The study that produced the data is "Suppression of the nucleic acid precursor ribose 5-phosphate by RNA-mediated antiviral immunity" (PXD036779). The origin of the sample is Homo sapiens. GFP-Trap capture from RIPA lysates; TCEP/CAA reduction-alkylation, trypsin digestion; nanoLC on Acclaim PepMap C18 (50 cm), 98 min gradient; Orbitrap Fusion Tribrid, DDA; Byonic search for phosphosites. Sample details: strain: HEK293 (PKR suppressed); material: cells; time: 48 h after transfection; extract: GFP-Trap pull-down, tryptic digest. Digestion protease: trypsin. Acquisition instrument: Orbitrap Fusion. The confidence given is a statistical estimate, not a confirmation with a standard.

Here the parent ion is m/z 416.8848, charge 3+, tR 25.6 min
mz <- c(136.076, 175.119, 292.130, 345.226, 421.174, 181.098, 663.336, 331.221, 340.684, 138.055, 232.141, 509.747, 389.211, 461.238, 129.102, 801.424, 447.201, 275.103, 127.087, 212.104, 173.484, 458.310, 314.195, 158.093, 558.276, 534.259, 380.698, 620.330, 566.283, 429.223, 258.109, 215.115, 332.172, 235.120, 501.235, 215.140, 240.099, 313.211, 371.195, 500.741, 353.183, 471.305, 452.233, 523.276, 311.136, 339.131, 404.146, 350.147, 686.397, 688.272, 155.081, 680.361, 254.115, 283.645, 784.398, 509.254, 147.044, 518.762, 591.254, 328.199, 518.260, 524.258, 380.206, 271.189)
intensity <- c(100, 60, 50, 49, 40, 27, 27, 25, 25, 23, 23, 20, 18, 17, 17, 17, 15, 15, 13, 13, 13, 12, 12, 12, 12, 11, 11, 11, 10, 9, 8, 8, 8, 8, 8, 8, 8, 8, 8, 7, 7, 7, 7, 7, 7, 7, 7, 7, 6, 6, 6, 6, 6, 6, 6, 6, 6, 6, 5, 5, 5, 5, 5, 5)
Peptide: AM[+15.9949]TKDNNLLGR
Est. probability: 99%
PTMs: oxidation on M2; Calculated mass: 1247.6292 Da; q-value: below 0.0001; Measured neutral mass: 1247.633 Da; Residues the ladder does not order: A1-K4
Fragment annotation:
155.081 → b(2)-CH4SO+
158.093 → y(1)-NH3+
175.119 → y(1)+
215.115 → y(2)-NH3+
232.141 → y(2)+
292.130 → a(3)+
328.199 → y(3)-NH3+
345.226 → y(3)+
458.310 → y(4)+
500.741 → b(9)-NH3++
509.254 → b(9)++
686.397 → y(6)+
784.398 → y(7)-NH3+
801.424 → y(7)+